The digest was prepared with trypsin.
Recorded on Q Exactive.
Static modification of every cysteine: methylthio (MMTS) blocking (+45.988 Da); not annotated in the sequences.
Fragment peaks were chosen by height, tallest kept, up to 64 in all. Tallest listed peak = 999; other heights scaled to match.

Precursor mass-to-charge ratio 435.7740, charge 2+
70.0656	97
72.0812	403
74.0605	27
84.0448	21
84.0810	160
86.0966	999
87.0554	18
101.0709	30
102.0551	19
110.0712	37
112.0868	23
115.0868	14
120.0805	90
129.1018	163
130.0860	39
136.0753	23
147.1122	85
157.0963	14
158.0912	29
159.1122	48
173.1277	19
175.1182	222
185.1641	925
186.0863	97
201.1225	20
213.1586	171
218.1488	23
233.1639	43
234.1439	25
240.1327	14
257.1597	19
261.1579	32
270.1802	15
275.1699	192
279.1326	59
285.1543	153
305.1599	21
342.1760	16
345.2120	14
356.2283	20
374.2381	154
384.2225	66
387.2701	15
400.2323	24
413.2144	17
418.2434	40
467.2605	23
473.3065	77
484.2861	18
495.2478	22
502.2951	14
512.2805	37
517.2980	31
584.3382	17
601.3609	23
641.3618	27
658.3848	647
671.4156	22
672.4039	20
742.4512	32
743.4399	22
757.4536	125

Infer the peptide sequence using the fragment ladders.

With a charge of 2+, the precursor at m/z 435.7740 amounts to 869.533 Da as a neutral molecule.

Series: y; read from: C-terminus; start: water plus a proton (19.018):
y1 147.1122: +128.0944 = K
y2 218.1488: +71.0366 = A
y3 275.1699: +57.0211 = G
y4 374.2381: +99.0682 = V
y5 473.3065: +99.0684 = V
y6 601.3609: +128.0544 = Q
y7 658.3848: +57.0239 = G
y8 757.4536: +99.0688 = V
From the final y ion to the full peptide (MH+): 113.09 = L/I

b ladder (N-terminus first), start = proton (1.007):
b2 213.1586: +212.1513 = a mass that would fit L/I + V
b3 270.1802: +57.0216 = G

The matching sequence is LVGQVVGAK, which has a calculated mass of 869.533 Da. The steps do not tell L from I, so the letters chosen there are not shown by the ladders.

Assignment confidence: 99%
Annotation: imm(V) = 72.0812, imm(Q-NH3) = 84.0448, imm(K-NH3) = 84.0810, imm(L/I) = 86.0966, imm(Q) = 101.0709, y_1-H2O = 129.1018, y_1-NH3 = 130.0860, y_1 = 147.1122, int(VG) = 157.0963, int(GQ-CO) = 158.0912, a_2 = 185.1641, int(GQ) = 186.0863, y_2-NH3 = 201.1225, b_2 = 213.1586, y_2 = 218.1488, y_3-H2O = 257.1597, b_3 = 270.1802, y_3 = 275.1699, int(VGQ) = 285.1543, y_4-H2O = 356.2283, y_4 = 374.2381, int(VGQV) = 384.2225, y_5 = 473.3065, y_6-NH3 = 584.3382, y_6 = 601.3609, y_7-NH3 = 641.3618, y_7 = 658.3848, y_8 = 757.4536